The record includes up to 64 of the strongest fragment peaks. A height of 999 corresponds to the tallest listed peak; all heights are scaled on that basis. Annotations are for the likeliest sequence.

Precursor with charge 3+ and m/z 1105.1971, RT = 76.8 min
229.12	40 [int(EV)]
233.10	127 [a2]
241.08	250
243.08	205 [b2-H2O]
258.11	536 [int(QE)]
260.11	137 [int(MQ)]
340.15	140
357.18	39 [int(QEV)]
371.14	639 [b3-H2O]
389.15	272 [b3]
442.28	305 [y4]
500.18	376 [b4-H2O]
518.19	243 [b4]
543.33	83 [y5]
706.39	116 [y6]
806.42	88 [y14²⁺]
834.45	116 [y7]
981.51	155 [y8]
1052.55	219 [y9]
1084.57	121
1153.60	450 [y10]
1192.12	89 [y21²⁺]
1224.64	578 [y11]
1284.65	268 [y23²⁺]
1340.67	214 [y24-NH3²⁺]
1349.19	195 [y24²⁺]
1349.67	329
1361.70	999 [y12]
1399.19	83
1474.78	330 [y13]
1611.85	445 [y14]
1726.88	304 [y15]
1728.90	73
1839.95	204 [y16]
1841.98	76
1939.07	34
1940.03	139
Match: EMQEVEGQTDEVVLDHLHATAFQYTPLGR
How sure: 99%
Close rivals: none in contention
PTMs: none
Formula: C144H221N39O49S
Calculated monoisotopic mass: 3312.5721 Da
Error: -0.8 ppm
Explained intensity: 86%
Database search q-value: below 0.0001
Observed mass: 3312.569 Da

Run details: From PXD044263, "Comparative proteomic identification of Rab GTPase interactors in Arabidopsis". Organism of origin: Arabidopsis thaliana. Conditions of this sample: strain: Col-0; material: roots; treatment: naphthyl acetic acid; dose: 5 µM; time: 3 days after treatment (17 days growth); medium: 0.3x Murashige and Skoog, 1% sucrose, liquid; extract: anti-GFP co-immunoprecipitation of crosslinked microsomes. Digest: trypsin. The mass spectrometer used for acquisition was Q Exactive.